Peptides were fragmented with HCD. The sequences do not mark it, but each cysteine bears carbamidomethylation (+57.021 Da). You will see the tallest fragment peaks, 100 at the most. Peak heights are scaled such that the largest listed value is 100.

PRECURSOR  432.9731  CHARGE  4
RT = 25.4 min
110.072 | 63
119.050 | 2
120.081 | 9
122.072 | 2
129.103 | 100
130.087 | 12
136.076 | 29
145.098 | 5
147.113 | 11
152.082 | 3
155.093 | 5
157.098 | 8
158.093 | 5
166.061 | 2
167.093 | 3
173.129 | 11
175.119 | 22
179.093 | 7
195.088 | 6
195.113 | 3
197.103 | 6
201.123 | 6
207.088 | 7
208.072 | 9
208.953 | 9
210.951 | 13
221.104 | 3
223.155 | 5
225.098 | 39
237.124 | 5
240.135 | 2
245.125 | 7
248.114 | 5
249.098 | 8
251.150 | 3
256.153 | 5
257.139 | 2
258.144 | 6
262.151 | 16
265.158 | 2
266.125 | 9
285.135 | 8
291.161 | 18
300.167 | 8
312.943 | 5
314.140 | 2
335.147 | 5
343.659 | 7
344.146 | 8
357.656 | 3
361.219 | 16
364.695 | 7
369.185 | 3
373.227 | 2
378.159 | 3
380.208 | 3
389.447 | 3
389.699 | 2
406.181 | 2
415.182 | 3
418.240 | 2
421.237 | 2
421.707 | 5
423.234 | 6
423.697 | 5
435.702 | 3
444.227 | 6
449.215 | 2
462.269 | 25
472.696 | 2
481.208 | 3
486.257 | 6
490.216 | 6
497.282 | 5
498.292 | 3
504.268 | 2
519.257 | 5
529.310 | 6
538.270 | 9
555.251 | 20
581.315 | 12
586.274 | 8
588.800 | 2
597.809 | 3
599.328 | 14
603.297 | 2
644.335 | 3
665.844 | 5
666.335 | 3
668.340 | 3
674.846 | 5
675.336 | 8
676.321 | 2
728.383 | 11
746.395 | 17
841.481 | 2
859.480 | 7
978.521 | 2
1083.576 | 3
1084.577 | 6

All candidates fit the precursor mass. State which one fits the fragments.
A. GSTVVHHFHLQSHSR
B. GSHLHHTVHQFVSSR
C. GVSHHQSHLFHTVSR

Which one? C, GVSHHQSHLFHTVSR.

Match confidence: 0.99
Interpreted peaks:
y1+: 175.119
y2+: 262.151
y3+: 361.219
y4+: 462.269
y5+: 599.328
y5++: 300.167
y6+: 746.395
y7+: 859.480
y9+: 1083.576
y11++: 674.846
b2+: 157.098
b8++: 435.702
y1-NH3+: 158.093
y2-NH3+: 245.125
y5-H2O+: 581.315
y5-H2O++: 291.161
y6-H2O+: 728.383
y6-H2O++: 364.695
y7-H2O++: 421.237
y8-H2O+: 978.521
y10-NH3++: 597.809
y11-H2O++: 665.844
y11-NH3++: 666.335
b12-NH3++: 676.321
a2+: 129.103
internal TV-CO: 173.129
internal SH-CO: 197.103
internal TV: 201.123
internal SH-H2O: 207.088
internal HL-CO: 223.155
internal SH: 225.098
internal HL: 251.150
internal FH-CO: 257.139
internal HQ: 266.125
internal FH: 285.135
internal SHHQ: 490.216
Imm-H: 110.072
Imm-F: 120.081